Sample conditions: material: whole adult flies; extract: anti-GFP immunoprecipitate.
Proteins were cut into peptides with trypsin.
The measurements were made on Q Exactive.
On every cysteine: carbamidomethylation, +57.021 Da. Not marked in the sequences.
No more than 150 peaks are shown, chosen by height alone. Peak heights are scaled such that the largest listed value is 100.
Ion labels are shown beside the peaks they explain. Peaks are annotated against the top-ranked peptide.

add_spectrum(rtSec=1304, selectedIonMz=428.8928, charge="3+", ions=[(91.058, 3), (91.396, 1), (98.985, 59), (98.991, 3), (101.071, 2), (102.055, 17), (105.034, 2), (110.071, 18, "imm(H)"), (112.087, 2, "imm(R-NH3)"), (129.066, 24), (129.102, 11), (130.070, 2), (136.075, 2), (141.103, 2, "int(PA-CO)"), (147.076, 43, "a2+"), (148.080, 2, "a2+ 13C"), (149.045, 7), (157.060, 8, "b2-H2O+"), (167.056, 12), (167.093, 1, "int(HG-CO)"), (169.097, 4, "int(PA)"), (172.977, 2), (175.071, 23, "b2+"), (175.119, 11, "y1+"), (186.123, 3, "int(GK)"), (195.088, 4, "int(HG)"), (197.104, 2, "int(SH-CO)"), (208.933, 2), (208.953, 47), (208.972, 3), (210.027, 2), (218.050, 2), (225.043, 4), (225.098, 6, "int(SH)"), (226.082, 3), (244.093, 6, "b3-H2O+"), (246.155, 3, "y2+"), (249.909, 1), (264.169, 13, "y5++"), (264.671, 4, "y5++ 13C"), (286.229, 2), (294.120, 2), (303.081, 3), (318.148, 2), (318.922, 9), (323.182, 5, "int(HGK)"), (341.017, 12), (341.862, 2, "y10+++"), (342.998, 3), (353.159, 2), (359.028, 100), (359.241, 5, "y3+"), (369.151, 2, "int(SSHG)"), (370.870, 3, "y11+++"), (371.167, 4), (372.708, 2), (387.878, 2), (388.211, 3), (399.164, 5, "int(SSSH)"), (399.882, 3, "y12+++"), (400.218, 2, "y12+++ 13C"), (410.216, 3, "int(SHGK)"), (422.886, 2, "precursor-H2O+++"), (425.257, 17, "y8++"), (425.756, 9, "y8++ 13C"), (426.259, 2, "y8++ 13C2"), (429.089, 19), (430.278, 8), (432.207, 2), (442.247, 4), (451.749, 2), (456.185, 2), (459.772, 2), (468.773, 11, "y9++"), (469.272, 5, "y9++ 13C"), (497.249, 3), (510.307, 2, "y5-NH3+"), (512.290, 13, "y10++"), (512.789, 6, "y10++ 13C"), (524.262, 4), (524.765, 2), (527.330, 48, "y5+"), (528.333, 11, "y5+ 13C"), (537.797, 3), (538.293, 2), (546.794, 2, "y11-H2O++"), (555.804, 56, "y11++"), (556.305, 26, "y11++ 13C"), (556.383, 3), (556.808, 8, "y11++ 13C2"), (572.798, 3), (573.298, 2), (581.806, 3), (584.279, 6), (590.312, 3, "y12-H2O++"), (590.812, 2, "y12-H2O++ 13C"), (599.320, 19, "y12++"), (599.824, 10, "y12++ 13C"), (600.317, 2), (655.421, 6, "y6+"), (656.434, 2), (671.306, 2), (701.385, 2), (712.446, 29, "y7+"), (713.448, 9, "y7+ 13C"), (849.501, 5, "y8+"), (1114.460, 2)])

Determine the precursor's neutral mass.
1283.657 Da, where the mass equals 3 times (m/z − 1.00728).

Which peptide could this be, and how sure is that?
SSSSSHGKPALAR, 0.99